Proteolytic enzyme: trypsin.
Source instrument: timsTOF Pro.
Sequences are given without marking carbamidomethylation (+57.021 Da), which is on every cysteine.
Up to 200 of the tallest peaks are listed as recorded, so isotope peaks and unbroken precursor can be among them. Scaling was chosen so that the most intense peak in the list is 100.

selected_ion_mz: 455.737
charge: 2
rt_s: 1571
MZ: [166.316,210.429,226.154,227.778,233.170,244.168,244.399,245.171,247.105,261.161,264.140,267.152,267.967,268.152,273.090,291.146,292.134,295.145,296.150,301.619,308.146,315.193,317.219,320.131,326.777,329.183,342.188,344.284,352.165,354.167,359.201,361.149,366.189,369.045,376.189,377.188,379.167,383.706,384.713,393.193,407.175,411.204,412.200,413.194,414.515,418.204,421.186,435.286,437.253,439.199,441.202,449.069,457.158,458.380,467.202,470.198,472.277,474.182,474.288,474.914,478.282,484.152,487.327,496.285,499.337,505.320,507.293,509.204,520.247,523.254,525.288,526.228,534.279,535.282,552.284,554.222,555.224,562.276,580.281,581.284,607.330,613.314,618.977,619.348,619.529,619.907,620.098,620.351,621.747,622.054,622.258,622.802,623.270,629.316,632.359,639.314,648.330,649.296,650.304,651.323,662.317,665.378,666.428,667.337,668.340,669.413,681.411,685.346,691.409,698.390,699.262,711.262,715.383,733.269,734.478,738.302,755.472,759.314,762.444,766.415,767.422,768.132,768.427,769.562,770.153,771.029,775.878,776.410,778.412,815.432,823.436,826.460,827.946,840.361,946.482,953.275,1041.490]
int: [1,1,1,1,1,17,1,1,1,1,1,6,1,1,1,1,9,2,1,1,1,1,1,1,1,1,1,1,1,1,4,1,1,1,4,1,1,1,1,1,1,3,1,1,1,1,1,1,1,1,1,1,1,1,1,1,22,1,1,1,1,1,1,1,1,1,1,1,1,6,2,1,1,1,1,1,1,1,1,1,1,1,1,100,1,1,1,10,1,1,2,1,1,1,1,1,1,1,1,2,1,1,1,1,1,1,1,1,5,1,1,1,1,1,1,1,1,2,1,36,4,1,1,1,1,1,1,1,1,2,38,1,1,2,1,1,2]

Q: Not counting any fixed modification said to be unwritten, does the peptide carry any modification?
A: No, none.

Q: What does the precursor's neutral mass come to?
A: With 1.00728 as the proton mass, (m/z − 1.00728) × 2 = 909.459 Da.

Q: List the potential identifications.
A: SGFFIDPK, 99%

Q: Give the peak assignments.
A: 226.154 y2-18 | 244.168 y2 | 245.171 y2+i | 261.161 internal FI | 267.152 internal FF-28 | 292.134 b3 | 295.145 internal FF | 296.150 internal FF+i | 352.165 internal GFF | 376.189 internal FID | 383.706 y6^2 | 411.204 a4 | 421.186 b4-18 | 439.199 b4 | 472.277 y4 | 523.254 internal FFID | 534.279 b5-18 | 535.282 b5-18+i | 552.284 b5 | 619.348 y5 | 649.296 b6-18 | 650.304 b6-18+i | 766.415 y6 | 767.422 y6+i | 768.427 y6+2i | 823.436 y7